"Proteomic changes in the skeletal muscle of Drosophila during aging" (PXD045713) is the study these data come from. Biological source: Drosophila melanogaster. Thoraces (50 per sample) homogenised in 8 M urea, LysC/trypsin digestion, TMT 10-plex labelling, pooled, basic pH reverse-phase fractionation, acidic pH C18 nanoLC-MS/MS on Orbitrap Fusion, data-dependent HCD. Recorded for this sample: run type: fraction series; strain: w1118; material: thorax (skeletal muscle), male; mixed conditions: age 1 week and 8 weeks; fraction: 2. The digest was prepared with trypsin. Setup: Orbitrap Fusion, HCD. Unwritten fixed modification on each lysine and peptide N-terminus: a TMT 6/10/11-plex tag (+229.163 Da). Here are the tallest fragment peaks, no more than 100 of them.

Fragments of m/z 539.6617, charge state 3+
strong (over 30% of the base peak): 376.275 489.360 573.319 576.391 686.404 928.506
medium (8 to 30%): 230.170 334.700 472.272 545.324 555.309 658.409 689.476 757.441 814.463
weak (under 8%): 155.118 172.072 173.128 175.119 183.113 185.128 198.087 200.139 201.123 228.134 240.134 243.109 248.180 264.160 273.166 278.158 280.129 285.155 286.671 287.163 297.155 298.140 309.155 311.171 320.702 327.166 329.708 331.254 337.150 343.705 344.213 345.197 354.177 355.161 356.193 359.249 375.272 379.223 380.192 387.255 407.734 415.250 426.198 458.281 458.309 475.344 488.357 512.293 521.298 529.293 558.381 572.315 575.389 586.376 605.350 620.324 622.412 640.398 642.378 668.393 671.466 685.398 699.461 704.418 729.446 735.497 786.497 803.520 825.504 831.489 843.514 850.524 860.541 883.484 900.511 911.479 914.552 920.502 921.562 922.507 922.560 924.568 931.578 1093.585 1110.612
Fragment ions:
y1 +K 376.275
y2 +I 489.360
y3 +S 576.391
y4 +L 689.476
y5 +N 803.520
y6 +G 860.541
y7 +A 931.578
b1 +N 344.213
b2 +A 415.250
b3 +G 472.272
b4 +T 573.319
b5 +L 686.404
b6 +A 757.441
b7 +G 814.463
b8 +N 928.506
y1-NH3 359.249
y3-H2O 558.381
y4-H2O 671.466
y5-NH3 786.497
y6-NH3 843.514
y7-NH3 914.552
b4-H2O 555.309
b5-H2O 668.393
b8-NH3 911.479
b10-H2O 1110.612
a2 387.255
a4 545.324
a5 658.409
a6 729.446
a8 900.511
int. GN 172.072
int. LS-CO 173.128
int. LS-H2O 183.113
int. LA 185.128
int. NL-CO 200.139
int. LS 201.123
int. NL 228.134
int. AGN 243.109
int. GNL 285.155
int. LAGN 356.193
intact tag 230.170
Peptide call: NAGTLAGNLSIK
Match probability: 0.99
Alternatives: none
Elemental formula: C65[13C]8H127N17[15N]2O21; Precursor error: -1.9 ppm; Precursor neutral mass: 1615.963 Da; Order taken from the database: none